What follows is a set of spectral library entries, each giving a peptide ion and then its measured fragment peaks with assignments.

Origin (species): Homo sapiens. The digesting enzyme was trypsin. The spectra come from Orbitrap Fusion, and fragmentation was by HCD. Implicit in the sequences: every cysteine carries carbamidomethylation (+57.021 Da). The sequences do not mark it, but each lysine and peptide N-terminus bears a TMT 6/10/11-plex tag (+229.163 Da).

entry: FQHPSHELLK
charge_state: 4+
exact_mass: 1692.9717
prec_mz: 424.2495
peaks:
120.081  124 imm F
158.092  47
168.517  42
169.133  158
175.119  110
188.160  48
226.264  206
230.170  377 intact tag
237.168  68
248.180  552
249.096  45 int(HE-18)
267.109  65 int(HE)
299.170  42
304.139  55
307.685  110
312.506  129
321.684  87 b3(2+)
349.245  55 a1
362.738  73
369.429  46
376.275  999 y1
377.237  162 b1
377.286  72
382.133  59
394.266  73
399.726  54
404.716  94 b5-18(2+)
413.722  98 b5(2+)
416.764  60
419.765  251
420.017  110
420.201  65
434.020  172
434.272  83
451.191  64 int(PSHE)
459.259  80
459.753  93
461.286  291
461.536  123
468.254  273
473.246  116 b6-18(2+)
473.328  320
477.299  86 a2
481.282  50
482.252  107 b6(2+)
483.319  59
489.357  519 y2
505.296  400 b2
532.652  50
532.779  57
546.774  194 b7(2+)
557.256  44
559.350  214
561.328  44
562.999  48
563.344  54
578.356  95
602.440  141 y3
614.361  92 a3
642.355  354 b3
692.179  41
731.485  69 y4
808.435  123 b5-18
826.436  53 b5
$$$$
Assignment confidence: firm

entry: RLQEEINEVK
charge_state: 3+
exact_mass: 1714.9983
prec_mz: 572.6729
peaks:
152.545  69
175.118  101
177.754  64
219.150  95
220.148  92
226.279  495
230.170  999 intact tag
270.194  68
314.210  82 b3(2+)
315.259  92
343.255  142
364.733  309
376.274  921 y1
378.732  267 b4(2+)
386.266  86 b1
429.253  591
443.253  858 b5(2+)
475.345  435 y2
485.797  183
499.792  193 b6(2+)
504.332  85
528.326  104
556.817  382 b7(2+)
566.669  102 prec-18(3+)
566.998  246 prec-17(3+)
604.385  276 y3
607.850  73
610.388  166 b3-17
621.334  304 b8(2+)
718.431  463 y4
729.400  163
739.430  149 b4-17
756.455  130 b4
772.951  85
779.440  101
779.947  242
780.451  253
831.513  141 y5
857.507  115 a5
868.477  260 b5-17
885.497  297 b5
987.622  159
989.630  161
1213.653  188
1241.662  144 b8
$$$$
Assignment confidence: firm